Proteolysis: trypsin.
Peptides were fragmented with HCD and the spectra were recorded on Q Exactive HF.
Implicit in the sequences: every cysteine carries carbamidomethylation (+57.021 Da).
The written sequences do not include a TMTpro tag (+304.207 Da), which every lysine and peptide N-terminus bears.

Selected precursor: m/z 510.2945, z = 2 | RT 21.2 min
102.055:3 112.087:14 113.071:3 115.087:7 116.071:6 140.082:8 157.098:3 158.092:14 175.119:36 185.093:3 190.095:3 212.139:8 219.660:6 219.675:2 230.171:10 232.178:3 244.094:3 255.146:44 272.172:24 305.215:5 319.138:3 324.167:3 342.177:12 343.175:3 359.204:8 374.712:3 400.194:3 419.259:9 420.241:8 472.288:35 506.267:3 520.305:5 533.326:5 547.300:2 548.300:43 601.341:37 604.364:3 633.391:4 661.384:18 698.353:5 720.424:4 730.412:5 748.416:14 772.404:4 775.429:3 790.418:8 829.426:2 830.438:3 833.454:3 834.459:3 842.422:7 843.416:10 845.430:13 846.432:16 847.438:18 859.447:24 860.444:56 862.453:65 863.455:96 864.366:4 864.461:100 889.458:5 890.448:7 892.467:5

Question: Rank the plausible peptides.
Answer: EGGISPR
Certainty: 0.85

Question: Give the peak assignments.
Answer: y1 = 175.12 | y2 = 272.17 | y3 = 359.20 | y4 = 472.29 | b3 = 548.30 | b4 = 661.38 | b5 = 748.42 | y1-NH3 = 158.09 | y2-NH3 = 255.15 | y3-NH3 = 342.18 | b5-H2O = 730.41 | a3 = 520.31 | a4 = 633.39 | a5 = 720.42 | imm. E = 102.06 | imm. R-NH3 = 112.09 | tag ion = 305.22

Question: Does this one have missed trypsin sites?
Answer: No site was missed.

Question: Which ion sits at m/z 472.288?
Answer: The ion at m/z 472.288 is y4, corresponding to the last 4 residues (ISPR), charge 1+.